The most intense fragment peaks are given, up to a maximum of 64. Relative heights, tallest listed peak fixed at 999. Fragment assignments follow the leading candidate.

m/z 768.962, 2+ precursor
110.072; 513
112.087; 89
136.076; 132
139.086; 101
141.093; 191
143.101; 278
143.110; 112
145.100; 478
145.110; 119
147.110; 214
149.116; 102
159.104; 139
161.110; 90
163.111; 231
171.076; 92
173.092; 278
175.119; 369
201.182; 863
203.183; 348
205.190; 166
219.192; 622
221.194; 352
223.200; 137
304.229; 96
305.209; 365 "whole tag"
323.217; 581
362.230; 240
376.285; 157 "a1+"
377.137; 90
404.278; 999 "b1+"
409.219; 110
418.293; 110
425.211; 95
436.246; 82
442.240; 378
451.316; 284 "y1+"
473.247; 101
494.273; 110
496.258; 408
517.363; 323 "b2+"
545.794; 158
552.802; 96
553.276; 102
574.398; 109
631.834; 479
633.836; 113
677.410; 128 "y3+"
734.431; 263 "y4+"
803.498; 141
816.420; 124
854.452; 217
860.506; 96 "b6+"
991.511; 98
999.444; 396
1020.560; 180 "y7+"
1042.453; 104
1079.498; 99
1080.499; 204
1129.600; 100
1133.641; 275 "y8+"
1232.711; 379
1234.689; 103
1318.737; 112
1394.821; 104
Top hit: [iTRAQ8plex]-VLGTQGPEK[iTRAQ8plex] (confidence 0.99)
Calculated mass: 1535.9133 Da; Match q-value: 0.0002; Protein: Putative E1b-55kD-associated protein (C7M84_014819, A0A3R7SMF4); Position in protein: 552-560; Species: Penaeus vannamei; Residues the ladder does not order: G3-Q5, P7-E8

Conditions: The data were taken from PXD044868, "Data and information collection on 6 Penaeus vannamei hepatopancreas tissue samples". Sample origin: Penaeus vannamei. Sample conditions: material: hepatopancreas; treatment: white spot syndrome virus infection; time: 12 h post infection. Digested with trypsin. The mass spectrometer was Q Exactive HF.